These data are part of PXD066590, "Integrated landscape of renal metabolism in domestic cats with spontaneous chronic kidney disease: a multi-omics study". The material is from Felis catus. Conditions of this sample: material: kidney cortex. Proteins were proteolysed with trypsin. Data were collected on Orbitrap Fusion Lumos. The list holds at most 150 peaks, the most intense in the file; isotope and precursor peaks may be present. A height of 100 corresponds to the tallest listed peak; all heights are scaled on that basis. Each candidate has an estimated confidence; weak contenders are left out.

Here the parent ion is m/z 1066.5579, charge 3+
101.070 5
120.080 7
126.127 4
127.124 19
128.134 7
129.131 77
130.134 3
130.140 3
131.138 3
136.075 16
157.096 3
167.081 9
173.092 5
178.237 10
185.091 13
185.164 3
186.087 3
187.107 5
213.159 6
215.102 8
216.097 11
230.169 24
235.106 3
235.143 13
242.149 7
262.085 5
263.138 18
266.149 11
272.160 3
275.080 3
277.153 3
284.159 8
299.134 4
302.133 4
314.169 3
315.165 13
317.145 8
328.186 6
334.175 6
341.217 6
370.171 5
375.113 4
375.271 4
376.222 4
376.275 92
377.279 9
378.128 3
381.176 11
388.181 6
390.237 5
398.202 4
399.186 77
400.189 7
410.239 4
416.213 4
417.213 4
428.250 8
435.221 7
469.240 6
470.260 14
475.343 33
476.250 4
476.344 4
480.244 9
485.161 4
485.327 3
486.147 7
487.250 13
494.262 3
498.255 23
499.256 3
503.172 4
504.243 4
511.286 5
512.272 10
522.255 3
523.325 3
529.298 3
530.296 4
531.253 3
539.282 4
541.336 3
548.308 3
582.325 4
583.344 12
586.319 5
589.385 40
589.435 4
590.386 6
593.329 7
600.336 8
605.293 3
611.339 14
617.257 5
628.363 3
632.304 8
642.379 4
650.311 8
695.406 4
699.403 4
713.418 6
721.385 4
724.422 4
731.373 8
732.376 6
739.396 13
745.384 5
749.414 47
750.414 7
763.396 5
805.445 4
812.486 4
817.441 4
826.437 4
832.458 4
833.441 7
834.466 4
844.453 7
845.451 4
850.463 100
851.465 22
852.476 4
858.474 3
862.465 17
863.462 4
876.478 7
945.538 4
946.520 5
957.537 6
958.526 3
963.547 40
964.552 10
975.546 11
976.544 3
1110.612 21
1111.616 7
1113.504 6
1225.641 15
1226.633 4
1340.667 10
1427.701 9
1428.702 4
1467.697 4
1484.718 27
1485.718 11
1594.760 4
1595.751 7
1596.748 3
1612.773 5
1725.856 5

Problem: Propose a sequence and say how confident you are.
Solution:
- YVATSQVLLPSVDVLQGSDDFLTC[Carbamidomethyl]NVK[TMT6plex]	very strong

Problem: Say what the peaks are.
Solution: 101.070 is Q immonium; 120.080 is F immonium; 126.127 is reporter; 127.124 is reporter; 128.134 is reporter; 129.131 is reporter; 130.134 is reporter; 130.140 is reporter; 131.138 is reporter; 136.075 is Y immonium; 157.096 is internal PS-CO; 167.081 is internal PS-H2O; 173.092 is internal AT; 185.091 is internal PS; 185.164 is internal VL-CO; 186.087 is internal QG; 187.107 is internal SV; 213.159 is internal VL; 215.102 is internal VD; 216.097 is internal SQ; 230.169 is whole tag; 235.143 is a2; 242.149 is internal LQ; 262.085 is internal TC[Carbamidomethyl]; 263.138 is b2; 266.149 is internal PSV-H2O; 272.160 is internal VAT; 275.080 is internal C[Carbamidomethyl]N; 284.159 is internal PSV; 299.134 is internal TSQ-H2O; 302.133 is internal SVD; 314.169 is internal VDV; 315.165 is internal SQV; 317.145 is internal TSQ; 328.186 is internal DVL; 334.175 is b3; 341.217 is internal QVL; 375.113 is internal GSDD; 376.275 is y1; 377.279 is y1 M+1; 378.128 is internal DDF; 388.181 is internal ATSQ; 399.186 is internal PSVD; 400.189 is internal PSVD M+1; 416.213 is internal TSQV; 428.250 is internal SQVL; 435.221 is b4; 475.343 is y2; 476.344 is y2 M+1; 494.262 is a5; 498.255 is internal PSVDV; 499.256 is internal PSVDV M+1; 504.243 is b5-H2O; 522.255 is b5; 589.385 is y3; 590.386 is y3 M+1; 611.339 is internal PSVDVL; 632.304 is b6-H2O; 650.311 is b6; 731.373 is b7-H2O; 732.376 is b7-H2O M+1; 749.414 is y4; 750.414 is y4 M+1; 832.458 is y5-H2O; 833.441 is y5-NH3; 834.466 is a8; 844.453 is b8-H2O; 845.451 is b8-H2O M+1; 850.463 is y5; 851.465 is y5 M+1; 852.476 is y5 M+2; 862.465 is b8; 863.462 is b8 M+1; 945.538 is y6-H2O; 946.520 is y6-NH3; 957.537 is b9-H2O; 958.526 is b9-NH3; 963.547 is y6; 964.552 is y6 M+1; 975.546 is b9; 976.544 is b9 M+1; 1110.612 is y7; 1111.616 is y7 M+1; 1225.641 is y8; 1340.667 is y9; 1427.701 is y10; 1428.702 is y10 M+1; 1467.697 is y11-NH3; 1484.718 is y11; 1485.718 is y11 M+1; 1594.760 is y12-H2O; 1595.751 is y12-NH3; 1596.748 is y12-NH3 M+1; 1612.773 is y12; 1725.856 is y13

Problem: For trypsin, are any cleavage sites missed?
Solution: The peptide contains none.